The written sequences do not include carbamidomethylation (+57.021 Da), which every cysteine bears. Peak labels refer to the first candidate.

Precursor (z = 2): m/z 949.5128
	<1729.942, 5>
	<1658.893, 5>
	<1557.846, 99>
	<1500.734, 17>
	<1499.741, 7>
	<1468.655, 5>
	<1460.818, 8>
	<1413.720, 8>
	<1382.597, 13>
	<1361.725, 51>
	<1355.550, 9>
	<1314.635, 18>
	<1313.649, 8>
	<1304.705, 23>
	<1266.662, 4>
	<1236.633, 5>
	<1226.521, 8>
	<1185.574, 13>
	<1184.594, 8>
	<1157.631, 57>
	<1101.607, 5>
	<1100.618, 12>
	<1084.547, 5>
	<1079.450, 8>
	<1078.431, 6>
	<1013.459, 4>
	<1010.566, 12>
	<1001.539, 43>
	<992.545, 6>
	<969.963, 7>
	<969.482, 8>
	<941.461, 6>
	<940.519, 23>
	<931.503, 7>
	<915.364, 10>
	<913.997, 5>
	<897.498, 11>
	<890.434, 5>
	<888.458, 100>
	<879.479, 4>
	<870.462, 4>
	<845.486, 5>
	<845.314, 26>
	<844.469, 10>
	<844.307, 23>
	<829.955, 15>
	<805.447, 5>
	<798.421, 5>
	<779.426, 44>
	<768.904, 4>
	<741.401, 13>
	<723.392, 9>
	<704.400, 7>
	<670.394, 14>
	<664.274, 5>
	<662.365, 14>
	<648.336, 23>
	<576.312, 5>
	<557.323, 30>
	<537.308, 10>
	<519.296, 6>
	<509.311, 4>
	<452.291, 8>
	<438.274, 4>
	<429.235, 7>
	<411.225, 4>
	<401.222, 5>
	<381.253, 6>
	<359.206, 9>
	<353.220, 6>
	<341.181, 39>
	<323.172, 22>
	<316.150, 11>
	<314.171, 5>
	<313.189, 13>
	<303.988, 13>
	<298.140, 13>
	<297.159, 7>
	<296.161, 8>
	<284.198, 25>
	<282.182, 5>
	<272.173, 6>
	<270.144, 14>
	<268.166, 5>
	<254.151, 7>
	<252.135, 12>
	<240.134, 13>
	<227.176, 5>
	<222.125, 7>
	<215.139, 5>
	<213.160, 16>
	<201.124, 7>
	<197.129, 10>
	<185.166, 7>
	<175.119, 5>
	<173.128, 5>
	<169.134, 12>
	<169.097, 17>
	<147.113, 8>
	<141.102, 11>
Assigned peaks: {"y(1) +R": 175.119, "y(2) +P": 272.173, "y(3) +S": 359.206, "y(6) +GFV": 662.365, "y(8) +PE": 888.458, "y(9) +I": 1001.539, "y(10) +V": 1100.618, "y(11) +G": 1157.631, "y(12) +F": 1304.705, "y(13) +G": 1361.725, "y(14) +V": 1460.818, "y(15) +P": 1557.846, "y(15)^2": 779.426, "y(16) +T": 1658.893, "y(16)^2": 829.955, "y(17) +A": 1729.942, "y(18)^2 +P": 913.997, "b(2) +AP": 169.097, "b(3) +A": 240.134, "b(4) +T": 341.181, "b(6) +PV": 537.308, "b(8) +GF": 741.401, "b(9) +G": 798.421, "b(10) +V": 897.498, "b(11) +I": 1010.566, "y(8)-18": 870.462, "b(3)-18": 222.125, "b(4)-18": 323.172, "b(6)-18": 519.296, "b(7)-18": 576.312, "b(8)-18": 723.392, "b(10)-18": 879.479, "b(11)-18": 992.545, "a(2)": 141.102, "a(4)": 313.189, "a(6)": 509.311, "parent-18^2": 940.519, "int PV-28": 169.134, "int VI-28": 185.166, "int PV": 197.129, "int VI": 213.160, "int PAT-18": 252.135, "int PVG": 254.151, "int PAT": 270.144, "int PVGF": 401.222}
Proposed peptide: APATPVGFGVIPEGFVSPR, very strong
Formula: C89H136N22O24; Theoretical neutral mass: 1897.0098 Da; Mass error: +0.7 ppm; Backbone bonds with an ion: 15 of 18; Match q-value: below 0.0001; Protein: Elastin microfibril interfacer 3 (EMILIN3, F1N2E4); Species: Bos taurus; Neutral mass: 1897.011 Da; Residues the ladder does not order: P12-E13, G14-V16

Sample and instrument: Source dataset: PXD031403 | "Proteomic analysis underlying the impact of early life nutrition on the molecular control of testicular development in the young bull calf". The sample analysed here came from Bos taurus. Digestion: trypsin. The peptide ions were fragmented by HCD; the mass spectrometer was Q Exactive.